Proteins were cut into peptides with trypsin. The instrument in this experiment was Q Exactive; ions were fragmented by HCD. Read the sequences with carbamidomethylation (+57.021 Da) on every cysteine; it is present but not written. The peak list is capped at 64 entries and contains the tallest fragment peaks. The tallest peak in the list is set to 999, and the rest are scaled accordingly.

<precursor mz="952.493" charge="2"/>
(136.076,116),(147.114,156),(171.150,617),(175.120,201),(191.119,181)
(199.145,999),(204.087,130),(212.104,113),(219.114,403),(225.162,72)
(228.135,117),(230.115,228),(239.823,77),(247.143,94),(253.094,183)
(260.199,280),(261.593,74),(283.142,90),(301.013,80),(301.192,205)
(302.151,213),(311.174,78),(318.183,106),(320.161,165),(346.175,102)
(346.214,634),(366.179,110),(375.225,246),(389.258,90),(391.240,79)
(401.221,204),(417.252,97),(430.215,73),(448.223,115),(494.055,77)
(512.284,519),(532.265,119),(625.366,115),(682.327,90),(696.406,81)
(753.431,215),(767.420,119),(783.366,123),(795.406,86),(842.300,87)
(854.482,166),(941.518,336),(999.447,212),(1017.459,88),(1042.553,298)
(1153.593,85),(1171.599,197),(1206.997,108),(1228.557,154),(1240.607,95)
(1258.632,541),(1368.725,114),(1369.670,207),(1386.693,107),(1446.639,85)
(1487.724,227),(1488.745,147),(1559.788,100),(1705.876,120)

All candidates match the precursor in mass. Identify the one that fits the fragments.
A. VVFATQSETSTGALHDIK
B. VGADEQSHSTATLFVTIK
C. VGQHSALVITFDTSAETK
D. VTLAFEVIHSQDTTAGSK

A
b and y ions matched to peaks: 17 for A, 3 for B, 2 for C and 1 for D.

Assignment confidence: high, 99%
Interpreted peaks: y1 = 147.11 | y2 = 260.20 | y3 = 375.23 | y4 = 512.28 | y5 = 625.37 | y6 = 696.41 | y7 = 753.43 | y8 = 854.48 | y9 = 941.52 | y10 = 1042.55 | y11 = 1171.60 | y12 = 1258.63 | y13 = 1386.69 | y14 = 1487.72 | b2 = 199.15 | b3 = 346.21 | b4 = 417.25 | y11-H2O = 1153.59 | y13-NH3 = 1369.67 | a2 = 171.15 | a4 = 389.26 | internal FA-CO = 191.12 | internal TQ-H2O = 212.10 | internal FA = 219.11 | internal TQ = 230.12 | internal VF = 247.14 | internal HD = 253.09 | internal FAT-H2O = 302.15 | internal VFA = 318.18 | internal FAT = 320.16 | internal LHD = 366.18 | internal FATQ = 448.22